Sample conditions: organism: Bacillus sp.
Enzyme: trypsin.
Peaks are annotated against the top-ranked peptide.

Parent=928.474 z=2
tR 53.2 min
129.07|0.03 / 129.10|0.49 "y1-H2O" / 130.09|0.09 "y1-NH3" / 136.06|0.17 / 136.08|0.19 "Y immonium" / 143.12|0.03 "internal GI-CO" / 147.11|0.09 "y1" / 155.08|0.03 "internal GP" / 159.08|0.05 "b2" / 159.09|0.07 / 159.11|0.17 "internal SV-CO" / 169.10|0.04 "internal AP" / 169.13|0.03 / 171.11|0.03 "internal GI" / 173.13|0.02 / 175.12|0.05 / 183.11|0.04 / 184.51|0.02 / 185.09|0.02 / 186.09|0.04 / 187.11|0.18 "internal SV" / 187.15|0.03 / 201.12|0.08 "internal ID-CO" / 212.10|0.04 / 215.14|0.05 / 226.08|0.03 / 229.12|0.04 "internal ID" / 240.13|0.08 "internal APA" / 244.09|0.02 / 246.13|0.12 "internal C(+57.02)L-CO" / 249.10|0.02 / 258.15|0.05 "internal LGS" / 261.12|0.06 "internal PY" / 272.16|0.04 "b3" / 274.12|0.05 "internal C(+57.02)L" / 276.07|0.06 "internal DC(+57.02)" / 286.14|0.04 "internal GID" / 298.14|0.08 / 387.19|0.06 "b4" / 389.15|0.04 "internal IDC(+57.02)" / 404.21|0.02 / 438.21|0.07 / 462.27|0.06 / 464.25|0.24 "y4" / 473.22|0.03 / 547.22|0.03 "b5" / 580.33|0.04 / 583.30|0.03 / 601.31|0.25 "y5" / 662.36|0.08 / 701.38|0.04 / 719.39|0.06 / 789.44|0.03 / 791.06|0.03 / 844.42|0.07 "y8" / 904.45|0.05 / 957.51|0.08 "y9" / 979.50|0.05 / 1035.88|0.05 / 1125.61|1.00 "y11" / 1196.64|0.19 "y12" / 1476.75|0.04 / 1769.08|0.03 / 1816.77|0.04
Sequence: TGIDC(+57.02)LAPALGSVHGPYK
Match probability: 0.99
Mods: carbamidomethylation on C5; Chemical formula: C82H130N22O25S; Monoisotopic mass: 1854.9298 Da; Share of listed intensity explained: 73%; Cleavages seen: 11 of 17; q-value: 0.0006; Precursor neutral mass: 1854.933 Da